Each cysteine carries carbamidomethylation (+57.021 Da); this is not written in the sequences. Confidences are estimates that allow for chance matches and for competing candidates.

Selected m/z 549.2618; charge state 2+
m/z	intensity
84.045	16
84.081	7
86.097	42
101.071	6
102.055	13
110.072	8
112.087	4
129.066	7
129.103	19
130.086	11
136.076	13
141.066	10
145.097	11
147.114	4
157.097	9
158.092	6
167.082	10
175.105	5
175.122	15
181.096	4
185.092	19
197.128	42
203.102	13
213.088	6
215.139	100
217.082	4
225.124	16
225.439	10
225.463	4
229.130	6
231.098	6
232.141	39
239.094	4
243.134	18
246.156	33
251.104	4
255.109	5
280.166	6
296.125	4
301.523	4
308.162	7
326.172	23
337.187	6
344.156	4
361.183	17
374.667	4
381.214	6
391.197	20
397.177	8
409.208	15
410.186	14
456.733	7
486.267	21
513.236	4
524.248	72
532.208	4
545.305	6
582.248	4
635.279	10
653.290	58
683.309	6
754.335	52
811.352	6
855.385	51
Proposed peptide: ELTTEYDRA
Confidence: 99%
Close rivals: none close
Modified residues: none
Calculated monoisotopic mass: 1096.5037 Da
Mass error: +4.9 ppm
Bond coverage: 6 of 8
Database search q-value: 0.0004
Residues whose order the peaks leave open: E1-L2, R8-A9
Labelled peaks:
84.045	16	immonium E-H2O
84.081	7	?
86.097	42	immonium L/I
101.071	6	?
102.055	13	a1
110.072	8	?
112.087	4	immonium R-NH3
129.066	7	?
129.103	19	?
130.086	11	?
136.076	13	immonium Y
141.066	10	?
145.097	11	?
147.114	4	?
157.097	9	?
158.092	6	?
167.082	10	?
175.105	5	?
175.122	15	?
181.096	4	?
185.092	19	int. TT-H2O
197.128	42	?
203.102	13	int. TT
213.088	6	int. TE-H2O
215.139	100	a2
217.082	4	?
225.124	16	b2-H2O
225.439	10	?
225.463	4	?
229.130	6	y2-NH3
231.098	6	int. TE
232.141	39	?
239.094	4	?
243.134	18	b2
246.156	33	y2
251.104	4	?
255.109	5	?
280.166	6	?
296.125	4	?
301.523	4	?
308.162	7	?
326.172	23	b3-H2O
337.187	6	?
344.156	4	y3-NH3
361.183	17	y3
374.667	4	?
381.214	6	?
391.197	20	?
397.177	8	?
409.208	15	?
410.186	14	?
456.733	7	?
486.267	21	?
513.236	4	?
524.248	72	y4
532.208	4	?
545.305	6	?
582.248	4	?
635.279	10	y5-H2O
653.290	58	y5
683.309	6	?
754.335	52	y6
811.352	6	?
855.385	51	y7

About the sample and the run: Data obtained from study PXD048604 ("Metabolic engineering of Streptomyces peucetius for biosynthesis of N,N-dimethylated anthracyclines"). The sample is from Streptomyces peucetius subsp. caesius. Proteolysis was carried out with trypsin. Instrument used: Q Exactive HF. Fragmentation used: HCD.